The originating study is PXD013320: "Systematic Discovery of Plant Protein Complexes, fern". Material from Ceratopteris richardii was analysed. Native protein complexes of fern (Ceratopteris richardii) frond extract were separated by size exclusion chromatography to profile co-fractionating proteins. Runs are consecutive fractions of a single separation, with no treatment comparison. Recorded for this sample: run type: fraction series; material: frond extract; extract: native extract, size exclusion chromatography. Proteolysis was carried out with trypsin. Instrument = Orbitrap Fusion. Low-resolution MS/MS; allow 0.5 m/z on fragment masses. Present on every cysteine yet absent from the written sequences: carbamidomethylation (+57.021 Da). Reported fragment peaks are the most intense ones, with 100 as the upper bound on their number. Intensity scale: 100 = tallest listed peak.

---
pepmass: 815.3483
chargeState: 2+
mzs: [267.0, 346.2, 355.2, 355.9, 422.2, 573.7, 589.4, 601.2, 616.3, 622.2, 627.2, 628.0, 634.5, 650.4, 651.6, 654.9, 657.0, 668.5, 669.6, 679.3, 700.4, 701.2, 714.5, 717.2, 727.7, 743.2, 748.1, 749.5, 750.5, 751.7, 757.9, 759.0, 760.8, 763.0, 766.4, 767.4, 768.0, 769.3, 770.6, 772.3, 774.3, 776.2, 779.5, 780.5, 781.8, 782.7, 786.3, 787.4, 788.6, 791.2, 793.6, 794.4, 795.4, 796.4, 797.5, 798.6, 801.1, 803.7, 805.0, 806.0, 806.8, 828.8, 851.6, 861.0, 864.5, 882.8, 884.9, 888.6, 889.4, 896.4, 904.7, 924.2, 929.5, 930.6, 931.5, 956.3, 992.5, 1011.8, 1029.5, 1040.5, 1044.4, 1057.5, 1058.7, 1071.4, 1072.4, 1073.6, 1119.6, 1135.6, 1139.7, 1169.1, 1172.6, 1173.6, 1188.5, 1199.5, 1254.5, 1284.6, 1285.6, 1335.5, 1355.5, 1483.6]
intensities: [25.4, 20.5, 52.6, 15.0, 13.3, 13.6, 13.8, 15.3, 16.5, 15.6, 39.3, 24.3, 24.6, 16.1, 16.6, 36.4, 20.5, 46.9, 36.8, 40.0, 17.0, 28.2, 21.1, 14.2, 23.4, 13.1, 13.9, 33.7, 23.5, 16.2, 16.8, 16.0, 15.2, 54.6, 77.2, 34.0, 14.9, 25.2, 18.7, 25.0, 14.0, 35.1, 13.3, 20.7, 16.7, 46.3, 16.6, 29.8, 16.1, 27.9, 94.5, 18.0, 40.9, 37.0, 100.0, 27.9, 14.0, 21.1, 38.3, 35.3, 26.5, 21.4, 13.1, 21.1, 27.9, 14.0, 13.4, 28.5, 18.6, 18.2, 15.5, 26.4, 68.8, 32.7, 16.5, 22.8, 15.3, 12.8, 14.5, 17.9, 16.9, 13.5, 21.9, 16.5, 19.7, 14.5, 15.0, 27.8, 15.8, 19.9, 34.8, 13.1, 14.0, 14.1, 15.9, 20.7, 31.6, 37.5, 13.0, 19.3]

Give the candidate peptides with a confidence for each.
MYYDQYSGFEAQK
Confidence in the match: secure

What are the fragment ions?
766.4 (y(7)), 929.5 (y(8)), 668.5 (y(11)++), 679.3 (y(6)), 1335.5 (y(11)), 1172.6 (y(10)), 767.4 (y(7) isotope), 930.6 (y(8) isotope), 701.2 (b(5)), 864.5 (b(6)), 267.0 (a(2)), 1284.6 (b(10)), 346.2 (y(3)), 1483.6 (b(12)), 1040.5 (y(9)-NH3), 622.2 (y(5)), 1057.5 (y(9)), 1173.6 (y(10) isotope), 1355.5 (b(11))

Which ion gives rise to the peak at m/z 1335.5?
The identity of the m/z 1335.5 peak is y(11): the last 11 residues (YDQYSGFEAQK), charge 1+.